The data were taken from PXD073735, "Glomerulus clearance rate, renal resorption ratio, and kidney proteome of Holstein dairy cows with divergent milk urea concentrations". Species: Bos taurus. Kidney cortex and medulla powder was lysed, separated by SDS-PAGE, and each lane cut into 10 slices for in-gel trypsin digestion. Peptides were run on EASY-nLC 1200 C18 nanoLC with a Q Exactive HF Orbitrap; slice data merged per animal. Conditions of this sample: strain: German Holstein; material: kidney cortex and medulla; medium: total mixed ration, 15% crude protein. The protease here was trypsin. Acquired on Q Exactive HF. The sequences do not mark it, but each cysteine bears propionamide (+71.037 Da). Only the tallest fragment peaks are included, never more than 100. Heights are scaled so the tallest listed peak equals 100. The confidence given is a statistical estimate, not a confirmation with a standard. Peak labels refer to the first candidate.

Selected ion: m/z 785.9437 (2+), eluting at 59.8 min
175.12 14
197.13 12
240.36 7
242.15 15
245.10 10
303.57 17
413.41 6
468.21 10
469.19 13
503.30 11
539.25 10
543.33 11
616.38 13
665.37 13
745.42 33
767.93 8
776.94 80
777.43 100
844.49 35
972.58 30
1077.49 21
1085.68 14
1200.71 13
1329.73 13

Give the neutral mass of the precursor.
1569.873 Da [(m/z − 1.00728) × 2].

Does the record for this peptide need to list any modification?
No, none to report.

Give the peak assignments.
[(175.12, "y1 +R"), (503.30, "y4 +SQL"), (616.38, "y5 +L"), (745.42, "y6 +E"), (844.49, "y7 +V"), (972.58, "y8 +K"), (1085.68, "y9 +L"), (543.33, "y9^2+"), (1200.71, "y10 +D"), (1329.73, "y11 +E"), (665.37, "y11^2+"), (242.15, "b2 +QL"), (468.21, "b4-H2O"), (469.19, "b4-NH3"), (776.94, "precursor-H2O^2+"), (777.43, "precursor-NH3^2+")]

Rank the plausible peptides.
QLEDLKVELSQLR
Chance of being right: 99%

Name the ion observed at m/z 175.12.
For m/z 175.12, the assignment is y1: the last residue (R), charge 1+.

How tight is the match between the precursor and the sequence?
The m/z should be 785.9436 in theory, so the error is +0.1 ppm.